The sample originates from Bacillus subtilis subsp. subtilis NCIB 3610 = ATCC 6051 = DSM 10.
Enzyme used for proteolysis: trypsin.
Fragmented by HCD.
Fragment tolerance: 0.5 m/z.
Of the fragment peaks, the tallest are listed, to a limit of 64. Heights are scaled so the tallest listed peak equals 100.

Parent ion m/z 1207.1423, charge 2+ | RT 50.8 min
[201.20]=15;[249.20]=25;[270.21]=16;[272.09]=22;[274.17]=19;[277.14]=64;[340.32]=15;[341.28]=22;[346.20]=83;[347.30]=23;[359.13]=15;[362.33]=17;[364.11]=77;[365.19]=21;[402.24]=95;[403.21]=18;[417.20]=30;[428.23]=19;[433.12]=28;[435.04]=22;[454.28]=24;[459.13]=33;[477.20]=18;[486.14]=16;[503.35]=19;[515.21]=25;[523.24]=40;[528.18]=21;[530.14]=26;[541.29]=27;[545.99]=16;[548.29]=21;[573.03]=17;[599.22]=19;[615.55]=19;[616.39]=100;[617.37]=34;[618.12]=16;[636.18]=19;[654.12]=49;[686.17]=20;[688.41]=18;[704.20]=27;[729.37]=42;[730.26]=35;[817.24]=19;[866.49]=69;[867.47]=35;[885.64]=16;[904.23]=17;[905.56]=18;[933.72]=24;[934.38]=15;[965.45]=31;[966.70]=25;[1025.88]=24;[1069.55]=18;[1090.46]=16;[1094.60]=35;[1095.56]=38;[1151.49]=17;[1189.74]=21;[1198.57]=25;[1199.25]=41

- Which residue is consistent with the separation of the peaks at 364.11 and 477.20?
  Gap 113.09: leucine or isoleucine (L/I), residue mass 113.08.

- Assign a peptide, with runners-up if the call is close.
  1. LYSIASSLSANPDEVHLTIGAVR, very high, 99%

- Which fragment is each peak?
    249.20 a2
  274.17 y2
  277.14 b2
  346.20 b3-H2O
  364.11 b3
  365.19 b3 M+1
  402.24 y4
  403.21 y4 M+1
  477.20 b4
  515.21 y5
  548.29 b5
  616.39 y6
  617.37 y6 M+1
  654.12 y12++
  729.37 y7
  866.49 y8
  867.47 y8 M+1
  933.72 y18++
  965.45 y9
  1090.46 b11-NH3
  1094.60 y10

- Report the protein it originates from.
  Sulfite reductase [NADPH] flavoprotein alpha-component (cysJ, O32214), residues 393 to 415.

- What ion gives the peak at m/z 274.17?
  That's y2 at m/z 274.17, in other words the last 2 residues (VR), charge 1+.

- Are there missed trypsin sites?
  Zero missed sites.

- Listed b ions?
  b2, b3, b4 and b5.